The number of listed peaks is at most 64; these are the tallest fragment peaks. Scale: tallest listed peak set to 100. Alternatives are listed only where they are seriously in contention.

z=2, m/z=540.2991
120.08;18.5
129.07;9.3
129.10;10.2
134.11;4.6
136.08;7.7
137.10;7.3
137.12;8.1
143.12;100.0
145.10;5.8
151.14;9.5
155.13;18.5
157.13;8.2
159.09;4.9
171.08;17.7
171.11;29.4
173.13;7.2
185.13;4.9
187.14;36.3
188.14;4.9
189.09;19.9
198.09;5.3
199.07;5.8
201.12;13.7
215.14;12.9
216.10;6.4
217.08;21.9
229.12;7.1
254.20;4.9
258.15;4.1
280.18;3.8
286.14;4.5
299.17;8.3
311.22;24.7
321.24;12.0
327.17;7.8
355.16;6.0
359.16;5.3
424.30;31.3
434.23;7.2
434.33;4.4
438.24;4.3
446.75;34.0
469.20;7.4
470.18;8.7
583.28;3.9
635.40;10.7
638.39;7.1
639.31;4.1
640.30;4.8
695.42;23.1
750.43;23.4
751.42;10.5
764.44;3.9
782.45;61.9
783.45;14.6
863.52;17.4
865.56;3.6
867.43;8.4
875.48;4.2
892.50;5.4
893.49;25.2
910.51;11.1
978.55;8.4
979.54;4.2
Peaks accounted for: y1 +K[Label:2H(4)] 151.14, y3 +GI 321.24, y4 +I 434.33, y6 +NS 635.40, y7 +D 750.43, y8 +L 863.52, y9 +D 978.55, b2 +TD 217.08, y1-NH3 134.11, b2-H2O 199.07, a2 189.09
Peptide matches:
#1 TDLDNSIGIK[Label:2H(4)] | 0.99
Mods: a SILAC label on K10; Formula: C45H74[2H]4N12O18; Share of listed intensity explained: 16%; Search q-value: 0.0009; Organism: Homo sapiens

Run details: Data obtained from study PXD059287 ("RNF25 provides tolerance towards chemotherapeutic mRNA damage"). Derived from Homo sapiens. The sample: strain: HAP1; material: cells; dose: 5 µM; time: 4 hours; extract: diGly (ubiquitin remnant) peptide enrichment. Protease for the digest: trypsin. Acquisition: HCD on Q Exactive Plus.